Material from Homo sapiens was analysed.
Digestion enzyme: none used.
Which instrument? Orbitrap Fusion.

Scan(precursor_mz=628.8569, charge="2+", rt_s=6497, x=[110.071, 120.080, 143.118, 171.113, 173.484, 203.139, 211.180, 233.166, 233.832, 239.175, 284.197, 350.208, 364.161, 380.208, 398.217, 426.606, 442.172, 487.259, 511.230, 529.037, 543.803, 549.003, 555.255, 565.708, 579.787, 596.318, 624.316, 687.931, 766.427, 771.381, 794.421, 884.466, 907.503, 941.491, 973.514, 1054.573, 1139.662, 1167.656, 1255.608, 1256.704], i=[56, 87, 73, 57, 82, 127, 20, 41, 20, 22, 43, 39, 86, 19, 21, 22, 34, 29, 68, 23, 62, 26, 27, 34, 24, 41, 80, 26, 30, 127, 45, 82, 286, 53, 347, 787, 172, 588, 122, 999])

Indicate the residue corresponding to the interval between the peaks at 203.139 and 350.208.
gap=147.069; residue=phenylalanine (F); residue mass=147.068

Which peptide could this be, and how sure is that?
GLLPEHFLFLA
Certainty: confident, 99%

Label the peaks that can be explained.
m/z 203.14: y2
m/z 350.21: y3
m/z 973.51: y8
m/z 487.26: y8 2+
m/z 543.80: y9 2+
m/z 171.11: b2
m/z 284.20: b3
m/z 794.42: b7
m/z 907.50: b8
m/z 1054.57: b9
m/z 1167.66: b10
m/z 143.12: a2
m/z 766.43: a7
m/z 1139.66: a10
m/z 1256.70: p
m/z 364.16: internal-PEH
m/z 398.22: internal-HFL
m/z 511.23: internal-PEHF
m/z 624.32: internal-PEHFL
m/z 771.38: internal-PEHFLF
m/z 110.07: immonium H
m/z 120.08: immonium F